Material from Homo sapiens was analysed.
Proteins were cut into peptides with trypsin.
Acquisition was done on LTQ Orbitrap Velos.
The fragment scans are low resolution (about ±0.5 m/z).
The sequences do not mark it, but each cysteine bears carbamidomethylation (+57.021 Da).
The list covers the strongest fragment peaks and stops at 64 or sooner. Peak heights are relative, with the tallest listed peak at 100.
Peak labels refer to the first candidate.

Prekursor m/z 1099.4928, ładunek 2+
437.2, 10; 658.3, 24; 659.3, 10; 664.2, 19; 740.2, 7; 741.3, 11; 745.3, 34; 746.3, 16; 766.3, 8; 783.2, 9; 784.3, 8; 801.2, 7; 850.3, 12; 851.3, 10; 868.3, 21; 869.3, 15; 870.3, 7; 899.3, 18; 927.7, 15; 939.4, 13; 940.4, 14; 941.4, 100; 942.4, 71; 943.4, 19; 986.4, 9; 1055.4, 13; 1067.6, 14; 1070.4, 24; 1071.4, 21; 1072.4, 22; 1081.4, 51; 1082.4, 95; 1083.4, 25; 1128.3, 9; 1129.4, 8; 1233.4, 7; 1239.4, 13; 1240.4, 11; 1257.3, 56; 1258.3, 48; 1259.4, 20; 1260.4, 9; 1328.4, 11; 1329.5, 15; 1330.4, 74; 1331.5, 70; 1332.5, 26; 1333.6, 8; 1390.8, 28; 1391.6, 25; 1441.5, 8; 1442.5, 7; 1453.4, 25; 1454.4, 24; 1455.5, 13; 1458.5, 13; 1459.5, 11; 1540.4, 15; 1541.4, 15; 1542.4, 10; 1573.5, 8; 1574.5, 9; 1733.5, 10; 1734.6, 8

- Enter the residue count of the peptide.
  It has 18 residues.

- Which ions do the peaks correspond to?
  658.3 (y5+), 745.3 (y6+ +S), 941.4 (y8+ +PV), 1070.4 (y9+ +E), 1233.4 (y10+ +Y), 1330.4 (y11+ +P), 1458.5 (y12+ +Q), 740.2 (b6+), 868.3 (b7+ +Q), 1128.3 (b9+ +PY), 1257.3 (b10+ +E), 850.3 (b7-H2O+), 1239.4 (b10-H2O+), 437.2 (a4+), 659.3 (y5+ M+1), 746.3 (y6+ M+1), 942.4 (y8+ M+1), 1129.4 (b9+ M+1), 1258.3 (b10+ M+1), 1331.5 (y11+ M+1), 1459.5 (y12+ M+1)

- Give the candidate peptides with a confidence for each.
  GFFICDQPYEPVSPYSCK[Label:2H(4)] - confident, 99%